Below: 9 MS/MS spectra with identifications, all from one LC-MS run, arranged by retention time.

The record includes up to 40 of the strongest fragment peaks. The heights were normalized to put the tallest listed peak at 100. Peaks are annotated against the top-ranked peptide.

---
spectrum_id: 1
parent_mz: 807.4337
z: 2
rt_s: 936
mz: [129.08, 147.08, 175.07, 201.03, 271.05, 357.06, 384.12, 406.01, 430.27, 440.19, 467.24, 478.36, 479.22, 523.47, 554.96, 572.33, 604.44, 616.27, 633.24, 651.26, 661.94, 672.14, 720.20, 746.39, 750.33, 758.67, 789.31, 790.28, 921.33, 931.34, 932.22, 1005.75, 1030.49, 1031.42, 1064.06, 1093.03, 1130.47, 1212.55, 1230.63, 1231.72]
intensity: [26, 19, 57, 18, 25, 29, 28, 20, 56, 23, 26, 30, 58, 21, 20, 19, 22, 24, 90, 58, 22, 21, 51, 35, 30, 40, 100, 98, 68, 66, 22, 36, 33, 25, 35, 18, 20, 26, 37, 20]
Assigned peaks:
y1+ +R	175.07
y7+	746.39
y9+ +GK	931.34
y10+ +V	1030.49
y12+ +TV	1230.63
y12++	616.27
b3+ +VGN	271.05
b4+ +L	384.12
y12-H2O+	1212.55
b5-H2O+	467.24
a2+	129.08
y9+ isotope	932.22
y10+ isotope	1031.42
y12+ isotope	1231.72
Candidate peptides:
#1 VGNLTVVGKDGDNVAR (confidence 0.90)
Mass error: -0.3 ppm
Residues whose order the peaks leave open: V1-N3, T5-V6, G8-K9, D10-A15

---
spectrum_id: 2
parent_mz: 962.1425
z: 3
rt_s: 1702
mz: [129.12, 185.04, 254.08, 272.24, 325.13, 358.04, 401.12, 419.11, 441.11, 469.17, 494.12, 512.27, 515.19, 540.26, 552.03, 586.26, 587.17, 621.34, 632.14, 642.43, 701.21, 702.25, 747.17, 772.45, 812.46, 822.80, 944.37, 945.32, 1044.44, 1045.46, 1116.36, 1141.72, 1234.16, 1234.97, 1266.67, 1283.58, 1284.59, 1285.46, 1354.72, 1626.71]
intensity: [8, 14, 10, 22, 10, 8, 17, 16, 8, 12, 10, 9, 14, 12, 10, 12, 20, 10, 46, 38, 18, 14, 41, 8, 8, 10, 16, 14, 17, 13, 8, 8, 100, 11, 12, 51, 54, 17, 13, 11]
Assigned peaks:
y6+	701.21
y7+ +A	772.45
y10++ +GSA	494.12
y11+ +G	1044.44
y14+ +PAA	1283.58
y14++	642.43
y15+ +A	1354.72
y19+	1626.71
y28++	1141.72
y30+++ +PS	822.80
b2+ +LA	185.04
b4+ +SM[Oxidation]	419.11
y5-NH3+	587.17
b3-H2O+	254.08
b4-H2O+	401.12
a7+	632.14
y1-H2O+ or y2-H2O++	129.12
y4-H2O+ or b12++	515.19
y5-H2O+ or b14++	586.26
y11+ isotope	1045.46
Candidate peptides:
#1 LASM[Oxidation]PSGGAVAAAASGGSAAPAAGGSAAPAEEKK (confidence 0.90)
Mass error: +0.8 ppm
Residues whose order the peaks leave open: L1-A2, S3-M4, P5-S6, G7-S15, G16-A19, P21-A23, G25-A27, P29-K34

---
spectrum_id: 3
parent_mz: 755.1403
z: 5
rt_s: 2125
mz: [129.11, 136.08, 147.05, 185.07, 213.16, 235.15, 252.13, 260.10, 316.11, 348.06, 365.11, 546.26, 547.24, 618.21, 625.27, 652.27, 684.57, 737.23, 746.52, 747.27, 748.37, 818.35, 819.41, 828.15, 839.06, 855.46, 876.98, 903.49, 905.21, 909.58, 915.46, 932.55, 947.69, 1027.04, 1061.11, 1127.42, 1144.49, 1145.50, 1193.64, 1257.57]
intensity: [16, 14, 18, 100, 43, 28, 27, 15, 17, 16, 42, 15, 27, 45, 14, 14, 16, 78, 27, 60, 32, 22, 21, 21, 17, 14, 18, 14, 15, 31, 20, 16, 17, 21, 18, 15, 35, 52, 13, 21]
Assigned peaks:
y1+ +K	147.05
y2+ +L	260.10
y5+ +SAE	547.24
y6+ +A	618.21
y7+ +E	747.27
y8+ +A	818.35
y9+ +N	932.55
b2+ +LV	213.16
b5+ +MTT	546.26
b24+++	909.58
b25+++ +N	947.69
y1-H2O+	129.11
y9-NH3+	915.46
b6-H2O+	625.27
a2+	185.07
a3+	316.11
y7+ isotope	748.37
Candidate peptides:
#1 LVMTTPHVSEPVHGENEHDDEQDENNAEASAELK (confidence 0.90)
Mass error: +1.3 ppm
Residues whose order the peaks leave open: L1-V2, M3-T5, P6-E24, S30-E32

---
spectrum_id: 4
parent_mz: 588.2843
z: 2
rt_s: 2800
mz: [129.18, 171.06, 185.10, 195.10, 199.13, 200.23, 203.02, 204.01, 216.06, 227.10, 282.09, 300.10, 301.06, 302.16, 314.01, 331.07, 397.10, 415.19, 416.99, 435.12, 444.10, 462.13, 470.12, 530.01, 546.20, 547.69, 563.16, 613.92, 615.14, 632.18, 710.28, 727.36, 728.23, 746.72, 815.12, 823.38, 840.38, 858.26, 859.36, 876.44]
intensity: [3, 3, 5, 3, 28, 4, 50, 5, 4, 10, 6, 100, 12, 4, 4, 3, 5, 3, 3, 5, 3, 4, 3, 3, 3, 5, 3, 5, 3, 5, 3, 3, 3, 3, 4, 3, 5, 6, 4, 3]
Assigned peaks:
y2+ +PS	203.02
y3+ +P	300.10
b2+ +LL	227.10
b3+ +S	314.01
b4+ +T	415.19
b5+ +M	546.20
b8+ +DNT	876.44
y2-H2O+	185.10
y3-H2O+	282.09
b4-H2O+	397.10
b8-H2O+	858.26
a2+	199.13
Candidate peptides:
#1 LLSTMDNTPPS (confidence 0.99)
Mass error: +0.0 ppm
Residues whose order the peaks leave open: D6-T8, P10-S11

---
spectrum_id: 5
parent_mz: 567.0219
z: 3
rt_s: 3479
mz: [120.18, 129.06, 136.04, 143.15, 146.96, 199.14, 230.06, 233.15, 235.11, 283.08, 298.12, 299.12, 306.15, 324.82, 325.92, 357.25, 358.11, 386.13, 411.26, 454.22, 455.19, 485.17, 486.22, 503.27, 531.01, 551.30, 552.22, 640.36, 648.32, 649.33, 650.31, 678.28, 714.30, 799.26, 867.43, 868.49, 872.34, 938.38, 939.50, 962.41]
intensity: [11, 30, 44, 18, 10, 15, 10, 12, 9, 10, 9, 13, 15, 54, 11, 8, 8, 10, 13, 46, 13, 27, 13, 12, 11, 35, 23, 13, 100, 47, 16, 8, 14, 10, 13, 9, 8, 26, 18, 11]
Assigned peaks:
y1+ +K	146.96
y3+ +PI	357.25
y4+ +P	454.22
y5+ +P	551.30
y6+ +P	648.32
y6++	324.82
b2+ +TK	230.06
b6+	640.36
b9+ +IGG	867.43
b10+ +A	938.38
y1-H2O+	129.06
a3+	299.12
y4+ isotope	455.19
y6+ isotope	649.33
b9+ isotope	868.49
b10+ isotope	939.50
Candidate peptides:
#1 TKPVTIIGGALPPPPIK (confidence 0.99)
Mass error: -0.3 ppm
Residues whose order the peaks leave open: T1-K2, P3-I6, I7-G9, P15-I16

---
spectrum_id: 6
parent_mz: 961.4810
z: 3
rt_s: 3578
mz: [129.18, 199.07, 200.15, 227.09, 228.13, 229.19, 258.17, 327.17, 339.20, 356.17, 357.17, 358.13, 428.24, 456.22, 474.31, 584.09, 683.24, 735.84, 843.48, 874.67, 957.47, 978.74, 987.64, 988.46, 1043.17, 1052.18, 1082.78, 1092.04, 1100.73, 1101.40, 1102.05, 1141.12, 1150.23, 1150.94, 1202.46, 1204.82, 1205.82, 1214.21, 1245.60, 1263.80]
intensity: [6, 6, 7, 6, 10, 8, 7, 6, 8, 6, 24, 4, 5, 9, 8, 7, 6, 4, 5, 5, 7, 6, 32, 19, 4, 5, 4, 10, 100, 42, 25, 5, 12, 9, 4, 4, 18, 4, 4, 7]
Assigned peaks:
y4+	474.31
y10+	1202.46
y15++	874.67
y17++ +PE	987.64
y18++ +E	1052.18
y19++ +P	1100.73
y20++ +V	1150.23
y21++ +Q	1214.21
y22++ +V	1263.80
b3+ +VEQ	357.17
b4+ +V	456.22
b6+ +QV	683.24
y2-NH3+	258.17
y18-H2O++	1043.17
y20-H2O++	1141.12
b3-H2O+	339.20
a4+	428.24
b3+ isotope	358.13
Candidate peptides:
#1 VEQVQVPEPESSELEMDNRLVAQQK (confidence 0.90)
Mass error: +2.9 ppm
Residues whose order the peaks leave open: V1-Q3, P9-E10, S11-E15, M16-V21, A22-K25

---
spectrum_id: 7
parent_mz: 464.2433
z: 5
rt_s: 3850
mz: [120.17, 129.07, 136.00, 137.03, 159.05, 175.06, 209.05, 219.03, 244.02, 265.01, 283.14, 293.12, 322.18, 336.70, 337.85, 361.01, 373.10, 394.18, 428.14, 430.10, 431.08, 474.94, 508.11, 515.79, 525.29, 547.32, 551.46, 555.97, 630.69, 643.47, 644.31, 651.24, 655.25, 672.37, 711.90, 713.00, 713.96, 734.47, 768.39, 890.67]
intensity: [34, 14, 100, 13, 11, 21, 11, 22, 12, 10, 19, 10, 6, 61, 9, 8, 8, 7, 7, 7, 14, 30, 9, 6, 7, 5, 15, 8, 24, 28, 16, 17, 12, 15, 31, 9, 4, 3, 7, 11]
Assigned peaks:
y1+ +R	175.06
y3+ +PR	428.14
y4+ +P	525.29
y5+ +F	672.37
y5++	336.70
y6++ +D	394.18
y8++ +WK	551.46
y10++ +AL	643.47
y11++ +H	711.90
y11+++	474.94
y12++ +I	768.39
y13+++ +E	555.97
a2+	219.03
F immonium	120.17
Y immonium	136.00
W immonium	159.05
Candidate peptides:
#1 VFYENEIHALWKDFPPRR (confidence 0.99)
Mass error: -0.1 ppm
Residues whose order the peaks leave open: V1-N5, A9-L10, W11-K12, P16-R17

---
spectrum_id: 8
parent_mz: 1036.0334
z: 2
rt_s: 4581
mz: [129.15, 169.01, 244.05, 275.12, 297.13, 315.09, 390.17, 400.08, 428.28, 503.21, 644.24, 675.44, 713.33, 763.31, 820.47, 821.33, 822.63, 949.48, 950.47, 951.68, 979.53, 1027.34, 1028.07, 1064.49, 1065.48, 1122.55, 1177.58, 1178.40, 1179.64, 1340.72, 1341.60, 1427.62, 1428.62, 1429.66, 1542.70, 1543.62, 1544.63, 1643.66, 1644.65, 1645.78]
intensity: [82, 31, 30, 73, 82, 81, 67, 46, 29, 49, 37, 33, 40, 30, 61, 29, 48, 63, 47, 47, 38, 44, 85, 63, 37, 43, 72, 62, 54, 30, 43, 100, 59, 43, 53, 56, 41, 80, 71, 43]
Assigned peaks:
y2+ +KK	275.12
y3+ +D	390.17
y4+ +L	503.21
y6+ +FL	763.31
y7+ +G	820.47
y8+ +E	949.48
y9+ +D	1064.49
y10+ +L	1177.58
y11+ +Y	1340.72
y12+ +S	1427.62
y13+ +D	1542.70
y14+ +T	1643.66
y14++	822.63
y18++	979.53
b4+	315.09
b5+ +L	428.28
b7+ +TD	644.24
b11+	1122.55
b4-H2O+	297.13
b8-H2O+	713.33
precursor-H2O++	1027.34
y7+ isotope	821.33
y8+ isotope	950.47
y9+ isotope	1065.48
y10+ isotope	1178.40
y12+ isotope	1428.62
y13+ isotope	1543.62
y14+ isotope	1644.65
Candidate peptides:
#1 LGGSLTDSYLDEGFLLDKK (confidence 0.99)
Mass error: +0.1 ppm
Residues whose order the peaks leave open: G2-S4, F14-L15

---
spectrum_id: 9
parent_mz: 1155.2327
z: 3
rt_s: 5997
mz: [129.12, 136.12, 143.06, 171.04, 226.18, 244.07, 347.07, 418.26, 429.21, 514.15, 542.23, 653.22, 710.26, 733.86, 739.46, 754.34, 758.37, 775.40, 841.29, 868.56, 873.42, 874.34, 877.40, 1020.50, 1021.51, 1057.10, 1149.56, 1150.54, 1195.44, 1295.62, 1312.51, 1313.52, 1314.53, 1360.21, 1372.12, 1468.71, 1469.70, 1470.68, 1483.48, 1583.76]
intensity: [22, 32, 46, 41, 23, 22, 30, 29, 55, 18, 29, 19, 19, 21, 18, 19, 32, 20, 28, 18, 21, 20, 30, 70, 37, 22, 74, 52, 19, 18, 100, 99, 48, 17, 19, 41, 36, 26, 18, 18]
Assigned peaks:
y3+ +TVK	347.07
y4+ +A	418.26
y7+ +NLL	758.37
y8+ +D	873.42
y9+ +F	1020.50
y10+ +E	1149.56
y11+ +Y	1312.51
y13+ +GV	1468.71
y26++	1483.48
b2+ +GL	171.04
y1-H2O+	129.12
y11-NH3+	1295.62
b7-H2O+	710.26
a2+	143.06
b8+ or b15++	841.29
Y immonium	136.12
y9+ isotope	1021.51
y10+ isotope	1150.54
y11+ isotope	1313.52
y13+ isotope	1469.70
Candidate peptides:
#1 GLEPTDDLPKYTYTSNAEGVYEFDNLLATVK (confidence 0.90)
Mass error: +1.3 ppm
Residues whose order the peaks leave open: G1-L2, E3-T5, D6-E18, G19-V20, N25-L27, T29-K31

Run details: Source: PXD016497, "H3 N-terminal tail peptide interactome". The sample analysed here came from Xenopus laevis. Streptavidin beads carrying biotinylated H3.3 tail peptides incubated with interphase or mitotic egg extracts, washed, on-bead trypsin/LysC digestion, C18 StageTip desalting; RSLCnano nanoLC coupled to an Orbitrap Fusion Tribrid; Sequest HF search (Proteome Discoverer). The sample: material: egg extract; extract: biotinylated H3.3 N-terminal tail peptide pull-down, streptavidin beads. Cleavage enzyme: trypsin. How were the ions fragmented? By HCD. Fragment m/z values are accurate only to about 0.5.